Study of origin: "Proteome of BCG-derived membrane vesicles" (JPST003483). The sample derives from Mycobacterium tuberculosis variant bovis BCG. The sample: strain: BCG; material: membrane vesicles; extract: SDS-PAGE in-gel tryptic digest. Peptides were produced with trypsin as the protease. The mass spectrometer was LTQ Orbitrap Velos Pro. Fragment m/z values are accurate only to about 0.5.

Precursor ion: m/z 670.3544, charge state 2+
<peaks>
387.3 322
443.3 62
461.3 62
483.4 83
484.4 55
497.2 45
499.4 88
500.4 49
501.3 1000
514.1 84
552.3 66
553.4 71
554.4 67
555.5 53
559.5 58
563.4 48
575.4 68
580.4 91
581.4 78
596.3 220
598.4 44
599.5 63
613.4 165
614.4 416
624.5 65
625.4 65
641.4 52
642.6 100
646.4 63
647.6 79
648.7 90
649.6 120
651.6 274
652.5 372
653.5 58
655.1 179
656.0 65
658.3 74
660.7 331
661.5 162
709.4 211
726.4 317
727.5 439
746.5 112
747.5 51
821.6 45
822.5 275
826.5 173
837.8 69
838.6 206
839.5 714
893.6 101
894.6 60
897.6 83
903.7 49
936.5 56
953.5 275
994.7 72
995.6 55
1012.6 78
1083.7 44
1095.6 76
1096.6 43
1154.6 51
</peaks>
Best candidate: [Carbamidomethyl]-GAAADAVLLNPDR 0.70
Precursor neutral mass: 1338.694 Da
Peak assignments: 387.3 -> y3 | 443.3 -> b5 | 501.3 -> y4 | 514.1 -> b6 | 596.3 -> y5-H2O | 613.4 -> b7 or y12++ | 614.4 -> y5 | 709.4 -> y6-H2O | 726.4 -> b8 | 727.5 -> y6 | 826.5 -> y7 | 839.5 -> b9 | 897.6 -> y8 | 936.5 -> b10-NH3 | 953.5 -> b10 | 994.7 -> y9-H2O | 1012.6 -> y9 | 1083.7 -> y10 | 1154.6 -> y11